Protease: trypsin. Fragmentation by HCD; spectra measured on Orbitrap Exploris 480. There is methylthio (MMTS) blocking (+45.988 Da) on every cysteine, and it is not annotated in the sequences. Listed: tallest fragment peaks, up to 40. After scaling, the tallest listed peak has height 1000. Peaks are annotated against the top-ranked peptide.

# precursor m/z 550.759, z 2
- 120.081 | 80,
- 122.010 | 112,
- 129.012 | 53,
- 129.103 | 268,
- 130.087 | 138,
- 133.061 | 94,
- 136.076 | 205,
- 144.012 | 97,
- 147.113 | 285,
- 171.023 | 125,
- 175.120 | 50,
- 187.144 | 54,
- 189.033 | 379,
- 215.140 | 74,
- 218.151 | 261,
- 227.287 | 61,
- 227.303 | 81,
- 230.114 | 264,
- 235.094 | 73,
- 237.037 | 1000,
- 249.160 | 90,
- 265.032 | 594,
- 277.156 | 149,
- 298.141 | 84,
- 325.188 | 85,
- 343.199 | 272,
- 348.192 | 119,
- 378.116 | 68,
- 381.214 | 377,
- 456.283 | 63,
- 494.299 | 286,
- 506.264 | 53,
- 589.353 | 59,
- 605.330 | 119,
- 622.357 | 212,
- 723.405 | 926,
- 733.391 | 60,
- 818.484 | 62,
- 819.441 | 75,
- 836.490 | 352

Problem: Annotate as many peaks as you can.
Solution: y1+ +K (147.113) | y2+ +A (218.151) | y3+ +Y (381.214) | y4+ +L (494.299) | y5+ +Q (622.357) | y6+ +T (723.405) | y7+ +L (836.490) | b2+ +DC (265.032) | b3+ +L (378.116) | y1-H2O+ (129.103) | y1-NH3+ (130.087) | y5-NH3+ (605.330) | y7-H2O+ (818.484) | a2+ (237.037) | internal LT-CO (187.144) | internal LT (215.140) | internal TQ (230.114) | internal LY-CO (249.160) | internal LY (277.156) | internal LTQ-H2O (325.188) | internal LTQ (343.199) | internal LYA (348.192) | internal LTQL (456.283) | internal TQLY (506.264) | immonium Y (136.076)

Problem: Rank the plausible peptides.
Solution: DCLTQLYAK
Confidence: 99%

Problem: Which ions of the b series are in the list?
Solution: b2 and b3.